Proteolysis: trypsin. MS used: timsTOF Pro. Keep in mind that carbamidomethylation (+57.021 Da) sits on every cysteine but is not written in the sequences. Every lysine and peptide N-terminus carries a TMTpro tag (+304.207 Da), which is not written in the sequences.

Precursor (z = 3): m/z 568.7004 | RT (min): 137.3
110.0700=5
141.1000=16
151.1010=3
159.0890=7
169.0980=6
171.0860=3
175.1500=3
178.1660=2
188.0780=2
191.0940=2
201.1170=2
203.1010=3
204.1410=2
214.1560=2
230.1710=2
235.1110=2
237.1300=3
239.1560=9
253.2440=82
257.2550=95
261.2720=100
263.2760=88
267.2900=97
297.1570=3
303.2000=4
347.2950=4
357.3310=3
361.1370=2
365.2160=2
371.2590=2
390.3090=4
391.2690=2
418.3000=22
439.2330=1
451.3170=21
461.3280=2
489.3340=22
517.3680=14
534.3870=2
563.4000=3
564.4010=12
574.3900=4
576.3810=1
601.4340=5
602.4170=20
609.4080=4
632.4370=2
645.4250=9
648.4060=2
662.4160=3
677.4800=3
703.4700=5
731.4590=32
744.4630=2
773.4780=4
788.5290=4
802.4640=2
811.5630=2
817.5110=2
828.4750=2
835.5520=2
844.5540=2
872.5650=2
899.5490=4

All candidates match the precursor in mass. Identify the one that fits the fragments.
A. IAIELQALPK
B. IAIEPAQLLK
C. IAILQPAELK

B, IAIEPAQLLK. b and y ions with a match: 6 for A, 8 for B and 5 for C.

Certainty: high, 99%
Ions assigned: b4 at 731.4590, b1 at 418.3000, b2 at 489.3340, y1 at 451.3170, b3 at 602.4170, y2 at 564.4010, b6 at 899.5490, y3 at 677.4800